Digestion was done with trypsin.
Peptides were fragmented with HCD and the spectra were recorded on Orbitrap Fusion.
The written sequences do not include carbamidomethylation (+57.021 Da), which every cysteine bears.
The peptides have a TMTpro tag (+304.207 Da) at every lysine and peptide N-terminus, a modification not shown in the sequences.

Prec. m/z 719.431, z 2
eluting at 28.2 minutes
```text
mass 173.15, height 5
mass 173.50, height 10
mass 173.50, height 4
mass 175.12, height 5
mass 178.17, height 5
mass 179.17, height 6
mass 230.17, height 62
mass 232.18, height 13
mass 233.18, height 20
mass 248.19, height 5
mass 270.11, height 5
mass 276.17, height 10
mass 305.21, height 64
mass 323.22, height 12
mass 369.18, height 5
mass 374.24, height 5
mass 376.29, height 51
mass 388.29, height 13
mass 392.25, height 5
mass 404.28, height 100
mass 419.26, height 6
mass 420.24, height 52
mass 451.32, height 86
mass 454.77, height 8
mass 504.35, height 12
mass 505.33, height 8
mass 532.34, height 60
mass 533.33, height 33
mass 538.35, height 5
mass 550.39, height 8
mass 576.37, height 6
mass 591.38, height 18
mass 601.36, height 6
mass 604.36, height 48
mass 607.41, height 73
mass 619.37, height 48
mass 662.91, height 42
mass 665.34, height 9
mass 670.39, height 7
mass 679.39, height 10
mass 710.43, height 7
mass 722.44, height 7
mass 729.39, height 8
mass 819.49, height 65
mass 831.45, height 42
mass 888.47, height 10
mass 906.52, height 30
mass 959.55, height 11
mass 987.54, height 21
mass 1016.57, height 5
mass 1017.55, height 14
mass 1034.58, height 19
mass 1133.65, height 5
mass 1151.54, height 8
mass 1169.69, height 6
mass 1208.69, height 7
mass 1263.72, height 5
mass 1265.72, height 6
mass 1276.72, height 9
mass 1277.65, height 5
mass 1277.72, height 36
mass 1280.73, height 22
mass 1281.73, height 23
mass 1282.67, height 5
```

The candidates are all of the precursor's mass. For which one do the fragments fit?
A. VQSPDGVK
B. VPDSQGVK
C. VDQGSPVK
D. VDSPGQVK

Final answer: A, VQSPDGVK. How many b and y ions match? 13 for A, 8 for B, 6 for C and 6 for D.

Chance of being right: 99%
Ions assigned: 451.32 -> y1; 550.39 -> y2; 607.41 -> y3; 722.44 -> y4; 819.49 -> y5; 906.52 -> y6; 1034.58 -> y7; 404.28 -> b1; 532.34 -> b2; 619.37 -> b3; 831.45 -> b5; 888.47 -> b6; 987.54 -> b7; 1016.57 -> y7-H2O; 1017.55 -> y7-NH3; 601.36 -> b3-H2O; 376.29 -> a1; 504.35 -> a2; 591.38 -> a3; 959.55 -> a7; 710.43 -> parent-H2O^2; 270.11 -> int(PDG); 369.18 -> int(PDGV); 305.21 -> tag ion